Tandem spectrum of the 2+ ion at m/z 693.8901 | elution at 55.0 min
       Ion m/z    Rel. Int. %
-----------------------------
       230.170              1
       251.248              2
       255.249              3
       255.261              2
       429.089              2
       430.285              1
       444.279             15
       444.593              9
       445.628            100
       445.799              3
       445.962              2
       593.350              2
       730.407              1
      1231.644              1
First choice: (+229.16)-TVYHLQPSGR, probability 90%
Chemical formula: C59[13C]4H100N17[15N]O17; Mass error: +2.7 ppm; Bonds covered: 3 of 9; Organism: Cyprinodon variegatus; Precursor neutral mass: 1385.766 Da; Order taken from the database: T1-V2, L5-R10
Matched peaks: 230.170 (tag ion), 430.285 (b2), 593.350 (b3), 730.407 (b4)

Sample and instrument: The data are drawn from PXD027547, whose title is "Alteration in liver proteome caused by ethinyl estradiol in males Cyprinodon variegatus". The analysed material came from Cyprinodon variegatus. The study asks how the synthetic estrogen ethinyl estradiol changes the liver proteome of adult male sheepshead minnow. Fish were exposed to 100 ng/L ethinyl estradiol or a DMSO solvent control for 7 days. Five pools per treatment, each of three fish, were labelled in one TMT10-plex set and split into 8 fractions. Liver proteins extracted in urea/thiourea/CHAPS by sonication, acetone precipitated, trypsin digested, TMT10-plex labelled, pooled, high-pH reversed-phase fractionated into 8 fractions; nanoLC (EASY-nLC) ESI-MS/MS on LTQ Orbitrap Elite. Sample conditions: run type: fraction series; material: liver; sex: male; TMT mix: 5 ethinyl estradiol 100 ng/L pools and 5 solvent control (DMSO) pools; time: 7 days exposure. Digested with trypsin. Mass spectrometer: LTQ Orbitrap Elite.